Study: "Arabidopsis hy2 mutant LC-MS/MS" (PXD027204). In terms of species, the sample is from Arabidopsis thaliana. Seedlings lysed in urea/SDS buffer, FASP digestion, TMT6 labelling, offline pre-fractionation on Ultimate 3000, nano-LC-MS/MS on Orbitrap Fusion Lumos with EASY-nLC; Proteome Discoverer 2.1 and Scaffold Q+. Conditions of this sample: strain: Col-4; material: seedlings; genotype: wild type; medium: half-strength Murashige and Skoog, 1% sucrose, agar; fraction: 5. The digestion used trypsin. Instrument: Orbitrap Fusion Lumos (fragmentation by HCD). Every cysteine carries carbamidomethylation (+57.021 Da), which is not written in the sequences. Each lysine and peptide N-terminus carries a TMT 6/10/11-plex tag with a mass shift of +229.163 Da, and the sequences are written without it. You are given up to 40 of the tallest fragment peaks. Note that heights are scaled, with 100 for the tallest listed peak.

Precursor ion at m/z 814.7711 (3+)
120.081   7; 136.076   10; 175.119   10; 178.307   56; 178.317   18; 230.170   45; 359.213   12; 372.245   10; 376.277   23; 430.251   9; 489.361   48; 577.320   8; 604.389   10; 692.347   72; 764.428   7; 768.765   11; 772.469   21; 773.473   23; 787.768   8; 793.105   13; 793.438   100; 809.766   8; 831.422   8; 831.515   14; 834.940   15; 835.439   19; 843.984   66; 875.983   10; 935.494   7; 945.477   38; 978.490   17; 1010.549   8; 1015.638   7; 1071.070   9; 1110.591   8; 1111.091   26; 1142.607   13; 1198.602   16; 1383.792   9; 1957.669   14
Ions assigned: {"376.277": "y1 +K", "489.361": "y2 +L", "604.389": "y3 +D", "831.515": "y5 +NL", "1015.638": "y7 +AI", "875.983": "y13^2+", "359.213": "b1 +E", "430.251": "b2 +A", "577.320": "b3 +F", "692.347": "b4 +D", "1383.792": "y11-CH4SO", "793.438": "y12-H2O^2+", "843.984": "y13-CH4SO^2+", "978.490": "b6-NH3", "120.081": "imm(F)", "230.170": "tag ion"}
Peptide: EAFDFRPGMM[Oxidation]AINLDLK
Chance of being right: 55%
Competing matches: EAFDFRPGM[Oxidation]MAINLDLK (prob. 40%)
Precursor neutral mass: 2441.291 Da